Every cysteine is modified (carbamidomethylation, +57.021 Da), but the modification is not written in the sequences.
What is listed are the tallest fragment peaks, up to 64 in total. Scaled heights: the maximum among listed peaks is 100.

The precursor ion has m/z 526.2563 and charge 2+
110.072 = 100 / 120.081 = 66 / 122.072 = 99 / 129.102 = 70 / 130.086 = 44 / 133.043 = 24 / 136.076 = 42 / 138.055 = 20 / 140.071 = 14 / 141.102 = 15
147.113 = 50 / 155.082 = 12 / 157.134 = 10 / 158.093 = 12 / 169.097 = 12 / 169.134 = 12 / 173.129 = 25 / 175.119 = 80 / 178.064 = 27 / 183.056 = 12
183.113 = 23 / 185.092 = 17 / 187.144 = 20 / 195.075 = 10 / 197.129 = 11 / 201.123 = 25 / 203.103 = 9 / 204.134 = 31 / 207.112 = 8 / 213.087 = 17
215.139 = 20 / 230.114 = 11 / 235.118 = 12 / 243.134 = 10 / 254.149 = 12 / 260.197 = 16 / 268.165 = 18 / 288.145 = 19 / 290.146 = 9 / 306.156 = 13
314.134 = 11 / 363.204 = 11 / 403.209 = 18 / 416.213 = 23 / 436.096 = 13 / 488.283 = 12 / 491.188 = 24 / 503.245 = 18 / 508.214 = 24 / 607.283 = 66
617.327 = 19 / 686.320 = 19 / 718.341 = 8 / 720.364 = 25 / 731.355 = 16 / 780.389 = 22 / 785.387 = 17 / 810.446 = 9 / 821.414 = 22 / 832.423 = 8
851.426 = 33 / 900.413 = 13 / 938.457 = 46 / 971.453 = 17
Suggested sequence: ETTIVW[Dioxidation]DR (prob. 0.90)
PTMs: dioxidation on W6
Error: -0.1 ppm
Intensity explained: 19%
Precursor neutral mass: 1050.498 Da
Labelled peaks:
110.072 = 100 = none / 120.081 = 66 = none / 122.072 = 99 = none / 129.102 = 70 = none / 130.086 = 44 = none / 133.043 = 24 = none / 136.076 = 42 = none / 138.055 = 20 = none / 140.071 = 14 = none / 141.102 = 15 = none
147.113 = 50 = none / 155.082 = 12 = none / 157.134 = 10 = none / 158.093 = 12 = y1-NH3 / 169.097 = 12 = none / 169.134 = 12 = none / 173.129 = 25 = none / 175.119 = 80 = y1 / 178.064 = 27 = none / 183.056 = 12 = none
183.113 = 23 = none / 185.092 = 17 = none / 187.144 = 20 = none / 195.075 = 10 = none / 197.129 = 11 = none / 201.123 = 25 = none / 203.103 = 9 = a2 / 204.134 = 31 = none / 207.112 = 8 = none / 213.087 = 17 = b2-H2O
215.139 = 20 = none / 230.114 = 11 = none / 235.118 = 12 = none / 243.134 = 10 = none / 254.149 = 12 = none / 260.197 = 16 = none / 268.165 = 18 = none / 288.145 = 19 = none / 290.146 = 9 = y2 / 306.156 = 13 = none
314.134 = 11 = b3-H2O / 363.204 = 11 = none / 403.209 = 18 = none / 416.213 = 23 = none / 436.096 = 13 = none / 488.283 = 12 = none / 491.188 = 24 = y3-NH3 / 503.245 = 18 = none / 508.214 = 24 = y3 / 607.283 = 66 = y4
617.327 = 19 = none / 686.320 = 19 = none / 718.341 = 8 = none / 720.364 = 25 = y5 / 731.355 = 16 = none / 780.389 = 22 = none / 785.387 = 17 = none / 810.446 = 9 = none / 821.414 = 22 = y6 / 832.423 = 8 = none
851.426 = 33 = none / 900.413 = 13 = none / 938.457 = 46 = none / 971.453 = 17 = none

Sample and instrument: The study's record names Spodoptera frugiperda and Trichoplusia ni. Sample conditions: strain: Sf21; material: cells; extract: tryptic peptides, high pH reversed-phase prefractionated; method: MaxQuant Andromeda peak list, HCD FTMS. The proteins had been digested by trypsin. The software merged each recognised isotope cluster into one peak at charge 1.